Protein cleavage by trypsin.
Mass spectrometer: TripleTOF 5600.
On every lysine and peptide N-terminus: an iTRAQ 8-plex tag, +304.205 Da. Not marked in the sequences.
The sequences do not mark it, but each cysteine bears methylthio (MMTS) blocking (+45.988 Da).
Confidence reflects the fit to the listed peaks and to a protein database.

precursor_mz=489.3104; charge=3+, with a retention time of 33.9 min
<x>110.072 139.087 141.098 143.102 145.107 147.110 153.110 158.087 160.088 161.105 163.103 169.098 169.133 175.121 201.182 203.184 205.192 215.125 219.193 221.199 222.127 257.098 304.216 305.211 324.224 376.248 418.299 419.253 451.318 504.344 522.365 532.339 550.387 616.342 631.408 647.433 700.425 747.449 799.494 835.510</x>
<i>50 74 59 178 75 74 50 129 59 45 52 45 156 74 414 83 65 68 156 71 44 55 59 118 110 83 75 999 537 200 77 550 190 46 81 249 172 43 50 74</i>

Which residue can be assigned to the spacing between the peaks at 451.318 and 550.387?
A difference of 99.069 is observed; it matches valine (V), residue mass 99.068.

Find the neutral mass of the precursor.
Applying (m/z − 1.00728) × 3 yields 1464.909 Da.

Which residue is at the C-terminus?
It is lysine (K).

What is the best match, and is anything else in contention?
NIVSTPVK [confident]

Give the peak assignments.
intact tag = 305.21, y3++ = 324.22, b1 = 419.25, y1 = 451.32, a2 = 504.34, b2 = 532.34, y2 = 550.39, b3 = 631.41, y3 = 647.43, b4-H2O = 700.43, y5 = 835.51

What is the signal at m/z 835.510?
The signal at m/z 835.510 corresponds to y5, namely the last 5 residues (STPVK), charge 1+.

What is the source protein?
Hydroxymethylglutaryl-CoA lyase, mitochondrial (HMGCL, P35914), residues 49 to 56.

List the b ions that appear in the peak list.
b1, b2 and b3.